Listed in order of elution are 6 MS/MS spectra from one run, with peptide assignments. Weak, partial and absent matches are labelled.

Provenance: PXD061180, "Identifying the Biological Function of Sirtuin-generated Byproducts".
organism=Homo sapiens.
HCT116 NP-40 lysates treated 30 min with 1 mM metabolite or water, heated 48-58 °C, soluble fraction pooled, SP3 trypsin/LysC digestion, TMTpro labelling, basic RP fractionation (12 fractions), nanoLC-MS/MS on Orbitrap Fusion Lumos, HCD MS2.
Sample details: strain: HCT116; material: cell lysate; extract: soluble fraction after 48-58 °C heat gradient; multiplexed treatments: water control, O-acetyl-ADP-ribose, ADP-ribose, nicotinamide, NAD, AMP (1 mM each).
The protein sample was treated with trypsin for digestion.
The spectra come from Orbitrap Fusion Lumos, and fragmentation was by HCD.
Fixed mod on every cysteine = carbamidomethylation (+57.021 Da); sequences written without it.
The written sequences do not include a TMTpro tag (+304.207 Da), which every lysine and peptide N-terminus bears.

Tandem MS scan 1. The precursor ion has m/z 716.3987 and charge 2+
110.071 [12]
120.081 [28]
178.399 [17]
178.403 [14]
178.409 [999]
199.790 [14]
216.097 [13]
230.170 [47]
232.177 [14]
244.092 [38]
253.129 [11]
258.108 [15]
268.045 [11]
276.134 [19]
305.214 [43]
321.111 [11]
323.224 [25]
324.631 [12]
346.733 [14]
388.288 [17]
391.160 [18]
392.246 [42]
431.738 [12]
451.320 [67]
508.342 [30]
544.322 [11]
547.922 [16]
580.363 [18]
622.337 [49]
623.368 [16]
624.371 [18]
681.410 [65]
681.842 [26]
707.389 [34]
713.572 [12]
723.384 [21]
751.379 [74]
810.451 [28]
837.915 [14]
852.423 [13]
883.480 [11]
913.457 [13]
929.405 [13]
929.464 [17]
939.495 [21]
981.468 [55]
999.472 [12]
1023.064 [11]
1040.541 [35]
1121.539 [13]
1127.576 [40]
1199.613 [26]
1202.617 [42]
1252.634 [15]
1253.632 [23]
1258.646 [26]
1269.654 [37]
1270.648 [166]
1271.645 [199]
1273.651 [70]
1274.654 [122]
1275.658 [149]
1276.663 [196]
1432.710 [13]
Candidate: STEETEK [very likely, 90%]
Peak labels: 451.320: y1+; 580.363: y2+; 681.410: y3+; 810.451: y4+; 939.495: y5+; 1040.541: y6+; 392.246: b1+; 622.337: b3+; 751.379: b4+; 852.423: b5+; 981.468: b6+; 723.384: a4+; 707.389: prec-H2O++; 305.214: whole tag

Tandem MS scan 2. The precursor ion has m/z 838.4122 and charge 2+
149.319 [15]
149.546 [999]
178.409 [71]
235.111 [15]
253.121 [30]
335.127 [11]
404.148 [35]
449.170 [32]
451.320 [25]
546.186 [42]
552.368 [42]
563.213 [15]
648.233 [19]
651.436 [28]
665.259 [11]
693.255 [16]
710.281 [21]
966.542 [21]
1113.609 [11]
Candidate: no confident match

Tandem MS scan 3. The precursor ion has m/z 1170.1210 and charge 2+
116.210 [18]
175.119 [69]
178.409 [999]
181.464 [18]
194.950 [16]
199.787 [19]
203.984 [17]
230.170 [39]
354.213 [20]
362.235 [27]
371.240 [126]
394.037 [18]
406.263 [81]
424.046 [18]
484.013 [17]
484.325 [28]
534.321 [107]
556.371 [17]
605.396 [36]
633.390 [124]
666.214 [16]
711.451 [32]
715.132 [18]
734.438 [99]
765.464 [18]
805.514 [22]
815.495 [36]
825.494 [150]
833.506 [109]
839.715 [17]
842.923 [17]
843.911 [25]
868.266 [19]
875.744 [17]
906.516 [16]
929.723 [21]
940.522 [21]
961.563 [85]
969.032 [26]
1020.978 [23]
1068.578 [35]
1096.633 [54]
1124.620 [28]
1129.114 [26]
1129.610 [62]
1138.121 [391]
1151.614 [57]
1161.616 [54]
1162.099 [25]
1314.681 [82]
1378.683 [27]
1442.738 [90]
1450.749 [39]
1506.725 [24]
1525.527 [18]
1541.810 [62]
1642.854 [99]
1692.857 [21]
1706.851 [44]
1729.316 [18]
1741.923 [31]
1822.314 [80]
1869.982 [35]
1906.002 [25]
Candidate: TQVTVQYM[Oxidation]QDNGAVIPVR [near certain, 99%]
Peak labels: 175.119: y1+; 371.240: y3+; 484.325: y4+; 711.451: y7+; 825.494: y8+; 940.522: y9+; 1068.578: y10+; 1378.683: y12+; 1506.725: y13+; 1706.851: y15+; 406.263: b1+; 534.321: b2+; 633.390: b3+; 734.438: b4+; 833.506: b5+; 961.563: b6+; 1124.620: b7+; 354.213: y3-NH3+; 1151.614: y11-CH4SO+; 1314.681: y12-CH4SO+; 1442.738: y13-CH4SO+; 1541.810: y14-CH4SO+; 1642.854: y15-CH4SO+; 1741.923: y16-CH4SO+; 1869.982: y17-CH4SO+; 815.495: b5-H2O+; 1450.749: b10-CH4SO+; 1692.857: b13-CH4SO+; 605.396: a3+; 805.514: a5+; 1096.633: a7+; 1138.121: prec-CH4SO++; 1161.616: prec-NH3++

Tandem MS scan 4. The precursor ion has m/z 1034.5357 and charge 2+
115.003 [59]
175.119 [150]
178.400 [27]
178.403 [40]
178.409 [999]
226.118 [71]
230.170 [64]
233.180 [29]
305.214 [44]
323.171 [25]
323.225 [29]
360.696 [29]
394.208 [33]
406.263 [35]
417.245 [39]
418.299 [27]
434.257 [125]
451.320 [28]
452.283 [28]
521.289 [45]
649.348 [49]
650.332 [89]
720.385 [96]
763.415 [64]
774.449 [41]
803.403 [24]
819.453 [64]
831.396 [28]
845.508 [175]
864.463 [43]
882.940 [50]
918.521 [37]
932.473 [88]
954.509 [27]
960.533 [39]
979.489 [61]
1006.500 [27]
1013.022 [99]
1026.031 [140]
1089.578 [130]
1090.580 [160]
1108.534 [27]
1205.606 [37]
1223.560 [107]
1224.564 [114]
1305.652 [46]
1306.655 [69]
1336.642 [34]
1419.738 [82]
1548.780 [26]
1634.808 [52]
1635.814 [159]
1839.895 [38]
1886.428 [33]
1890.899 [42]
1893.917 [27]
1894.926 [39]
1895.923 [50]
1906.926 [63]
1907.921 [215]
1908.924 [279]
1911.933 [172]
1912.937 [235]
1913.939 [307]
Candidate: ESELTDEDITTILER [near certain, 99%]
Peak labels: 175.119: y1+; 417.245: y3+; 845.508: y7+; 960.533: y8+; 1089.578: y9+; 1305.652: y11+; 1634.808: y14+; 434.257: b1+; 521.289: b2+; 650.332: b3+; 763.415: b4+; 864.463: b5+; 979.489: b6+; 1108.534: b7+; 1223.560: b8+; 1336.642: b9+; 406.263: a1+; 305.214: whole tag; 1090.580: y9+ isotope; 1224.564: b8+ isotope; 1306.655: y11+ isotope

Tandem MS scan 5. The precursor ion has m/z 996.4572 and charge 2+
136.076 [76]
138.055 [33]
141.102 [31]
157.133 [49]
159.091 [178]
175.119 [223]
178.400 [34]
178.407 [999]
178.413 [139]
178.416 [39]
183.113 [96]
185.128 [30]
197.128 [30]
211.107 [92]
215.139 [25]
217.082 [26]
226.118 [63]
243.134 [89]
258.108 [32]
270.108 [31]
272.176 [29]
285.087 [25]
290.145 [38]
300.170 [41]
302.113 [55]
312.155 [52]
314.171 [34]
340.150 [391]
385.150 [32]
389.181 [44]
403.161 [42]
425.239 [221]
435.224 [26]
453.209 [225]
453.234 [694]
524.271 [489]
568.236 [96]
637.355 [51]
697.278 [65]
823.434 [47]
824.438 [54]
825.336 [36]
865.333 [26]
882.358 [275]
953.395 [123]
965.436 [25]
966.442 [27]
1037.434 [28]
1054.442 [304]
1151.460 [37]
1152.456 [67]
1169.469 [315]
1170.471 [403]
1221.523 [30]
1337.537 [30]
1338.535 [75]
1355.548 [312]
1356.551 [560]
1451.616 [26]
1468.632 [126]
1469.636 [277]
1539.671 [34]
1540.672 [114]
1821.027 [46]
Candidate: not identified

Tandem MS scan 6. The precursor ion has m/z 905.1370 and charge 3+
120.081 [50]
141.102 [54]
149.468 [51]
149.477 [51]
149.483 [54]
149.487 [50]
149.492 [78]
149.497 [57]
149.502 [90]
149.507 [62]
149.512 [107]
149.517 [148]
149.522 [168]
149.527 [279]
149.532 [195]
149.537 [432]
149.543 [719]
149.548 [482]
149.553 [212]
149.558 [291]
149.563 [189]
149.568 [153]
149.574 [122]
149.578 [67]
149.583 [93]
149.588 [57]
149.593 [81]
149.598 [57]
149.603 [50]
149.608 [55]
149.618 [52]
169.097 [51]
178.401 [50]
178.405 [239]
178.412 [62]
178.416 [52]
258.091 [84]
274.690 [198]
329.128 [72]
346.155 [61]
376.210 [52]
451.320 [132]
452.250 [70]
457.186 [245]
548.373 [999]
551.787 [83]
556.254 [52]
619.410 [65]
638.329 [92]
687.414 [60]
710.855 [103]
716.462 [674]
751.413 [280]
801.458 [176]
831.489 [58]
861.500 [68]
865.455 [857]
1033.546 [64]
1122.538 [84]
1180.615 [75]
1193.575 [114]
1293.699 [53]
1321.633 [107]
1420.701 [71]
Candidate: M[Oxidation]WINPCAQVIFDSDPAPK [near certain, 99%]
Peak labels: 451.320: y1+; 548.373: y2+; 274.690: y2++; 619.410: y3+; 716.462: y4+; 831.489: y5+; 1033.546: y7+; 1180.615: y8+; 1293.699: y9+; 452.250: b1+; 638.329: b2+; 751.413: b3+; 865.455: b4+; 1122.538: b6+; 1193.575: b7+; 1321.633: b8+; 1420.701: b9+; 687.414: b3-CH4SO+; 801.458: b4-CH4SO+; 329.128: int PCA; 457.186: int PCAQ; 556.254: int PCAQV; 120.081: imm(F)